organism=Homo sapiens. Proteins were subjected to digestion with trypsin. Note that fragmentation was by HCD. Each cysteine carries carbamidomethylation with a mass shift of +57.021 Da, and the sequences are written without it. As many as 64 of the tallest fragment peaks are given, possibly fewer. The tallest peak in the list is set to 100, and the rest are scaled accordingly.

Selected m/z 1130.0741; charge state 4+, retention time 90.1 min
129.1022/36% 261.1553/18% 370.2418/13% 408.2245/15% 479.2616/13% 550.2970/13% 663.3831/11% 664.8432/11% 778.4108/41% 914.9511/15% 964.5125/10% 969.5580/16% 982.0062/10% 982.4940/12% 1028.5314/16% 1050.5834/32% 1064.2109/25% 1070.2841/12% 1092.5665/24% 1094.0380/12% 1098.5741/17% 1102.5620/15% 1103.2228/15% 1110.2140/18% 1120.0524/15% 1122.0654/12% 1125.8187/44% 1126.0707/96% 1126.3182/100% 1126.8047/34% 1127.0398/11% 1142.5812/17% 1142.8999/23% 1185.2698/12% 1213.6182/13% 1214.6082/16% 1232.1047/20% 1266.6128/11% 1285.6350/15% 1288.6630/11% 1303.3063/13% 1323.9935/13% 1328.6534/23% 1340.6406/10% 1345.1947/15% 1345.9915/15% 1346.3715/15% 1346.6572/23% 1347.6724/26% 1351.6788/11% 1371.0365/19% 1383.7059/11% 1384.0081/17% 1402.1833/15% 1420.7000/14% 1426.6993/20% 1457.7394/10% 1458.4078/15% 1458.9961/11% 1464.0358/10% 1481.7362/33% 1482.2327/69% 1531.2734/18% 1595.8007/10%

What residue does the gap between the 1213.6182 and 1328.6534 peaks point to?
Taking the difference yields 115.0352, in agreement with aspartate (D), residue mass 115.0269.

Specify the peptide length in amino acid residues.
Residue count: 39.

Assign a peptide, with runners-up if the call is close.
KLQIQCVVEDDKVGTDLLEEEITKFEEHVQSVDIAAFNK (prob. 0.99)

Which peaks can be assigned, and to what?
y2: 261.1553
y3: 408.2245
y4: 479.2616
y5: 550.2970
y6: 663.3831
y7: 778.4108
y9: 964.5125
y10: 1092.5665
y12++: 664.8432
y13: 1457.7394
y17++: 982.0062
y21++: 1232.1047
y22++: 1288.6630
y23++: 1345.1947
y26++: 1481.7362
y27++: 1531.2734
b3: 370.2418
b8: 969.5580
b10: 1213.6182
b11: 1328.6534
b16++: 914.9511
b29+++: 1142.5812
b30+++: 1185.2698
b33+++: 1285.6350
y1-H2O: 129.1022
b14-NH3: 1595.8007
b24-H2O++: 1383.7059
precursor-NH3++++: 1125.8187
precursor-NH3++++ isotope: 1126.0707
precursor-NH3++++ 2nd isotope: 1126.3182
y26++ isotope: 1482.2327

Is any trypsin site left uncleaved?
The chain stayed uncut after K1, K12 and K24, which makes 3.

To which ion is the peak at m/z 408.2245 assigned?
The peak at m/z 408.2245 comes from y3, that is, the last 3 residues (FNK), charge 1+.

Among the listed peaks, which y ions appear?
y2, y3, y4, y5, y6, y7, y9, y10, y12, y13, y17, y21, y22, y23, y26 and y27.